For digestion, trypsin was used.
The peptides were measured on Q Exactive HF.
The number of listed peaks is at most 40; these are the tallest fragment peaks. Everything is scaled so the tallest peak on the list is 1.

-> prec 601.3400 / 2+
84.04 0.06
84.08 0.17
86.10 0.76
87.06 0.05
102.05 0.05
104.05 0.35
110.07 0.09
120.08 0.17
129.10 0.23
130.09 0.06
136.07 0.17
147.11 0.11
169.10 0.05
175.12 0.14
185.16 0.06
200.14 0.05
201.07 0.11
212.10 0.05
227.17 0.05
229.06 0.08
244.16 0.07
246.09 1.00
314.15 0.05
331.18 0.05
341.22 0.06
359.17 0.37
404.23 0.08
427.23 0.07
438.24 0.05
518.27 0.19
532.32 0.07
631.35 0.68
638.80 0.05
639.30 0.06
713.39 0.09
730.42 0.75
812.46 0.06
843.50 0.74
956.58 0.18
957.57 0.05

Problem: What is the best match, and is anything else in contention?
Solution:
  MNILVINGTAR (99%)

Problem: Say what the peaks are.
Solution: 86.10 is imm. L/I; 87.06 is imm. N; 104.05 is imm. M; 175.12 is y1; 227.17 is internal-IL; 229.06 is b2-17; 246.09 is b2; 331.18 is a3; 341.22 is internal-NIL; 359.17 is b3; 404.23 is y4; 631.35 is y6; 713.39 is y7-17; 730.42 is y7; 843.50 is y8; 956.58 is y9

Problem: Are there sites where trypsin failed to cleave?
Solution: Missed sites: 0.